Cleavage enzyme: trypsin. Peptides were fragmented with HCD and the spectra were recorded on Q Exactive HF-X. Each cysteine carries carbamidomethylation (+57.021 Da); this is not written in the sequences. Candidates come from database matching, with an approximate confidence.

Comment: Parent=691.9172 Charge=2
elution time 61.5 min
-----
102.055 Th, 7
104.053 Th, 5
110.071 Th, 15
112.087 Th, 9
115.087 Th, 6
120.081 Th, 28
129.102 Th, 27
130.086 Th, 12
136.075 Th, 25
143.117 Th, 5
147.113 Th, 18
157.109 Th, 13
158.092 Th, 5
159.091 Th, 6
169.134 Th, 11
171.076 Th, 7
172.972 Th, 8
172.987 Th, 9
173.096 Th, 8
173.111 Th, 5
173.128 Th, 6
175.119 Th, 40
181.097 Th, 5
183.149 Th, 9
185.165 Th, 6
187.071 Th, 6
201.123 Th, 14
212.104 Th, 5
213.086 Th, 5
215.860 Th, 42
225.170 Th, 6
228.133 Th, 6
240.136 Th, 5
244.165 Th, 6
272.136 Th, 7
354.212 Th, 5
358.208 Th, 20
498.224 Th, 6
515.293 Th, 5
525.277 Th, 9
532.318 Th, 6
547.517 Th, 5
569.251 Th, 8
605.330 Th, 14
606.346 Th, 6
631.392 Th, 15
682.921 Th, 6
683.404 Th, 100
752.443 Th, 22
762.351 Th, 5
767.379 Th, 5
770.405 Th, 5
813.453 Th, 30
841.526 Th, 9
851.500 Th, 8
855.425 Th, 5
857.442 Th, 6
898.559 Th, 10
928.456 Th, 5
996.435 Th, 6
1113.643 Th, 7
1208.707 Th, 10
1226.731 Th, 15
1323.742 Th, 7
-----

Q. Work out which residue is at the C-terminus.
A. Residue: arginine (R).

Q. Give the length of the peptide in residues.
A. Residue count: 12.

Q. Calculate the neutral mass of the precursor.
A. In daltons, 1381.820, from (m/z − 1.00728) × 2.

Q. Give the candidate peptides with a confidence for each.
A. RLVYVPIGPVNR
Match probability: 0.99
Next best: -

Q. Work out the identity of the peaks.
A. {"112.087": "immonium R-NH3", "136.075": "immonium Y", "157.109": "y1-H2O", "158.092": "y1-NH3", "175.119": "y1", "272.136": "y2-NH3", "515.293": "b4-NH3", "525.277": "y5-NH3", "532.318": "b4", "631.392": "b5", "682.921": "parent-H2O^2", "683.404": "parent-NH3^2", "752.443": "y7", "841.526": "b7", "851.500": "y8", "898.559": "b8", "1113.643": "y10", "1208.707": "b11", "1226.731": "y11"}

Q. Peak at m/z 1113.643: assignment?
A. m/z 1113.643 = y10; the last 10 residues (VYVPIGPVNR), charge 1+.

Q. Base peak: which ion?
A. The peak at m/z 683.404 belongs to parent-NH3^2, i.e. the whole peptide after loss of ammonia.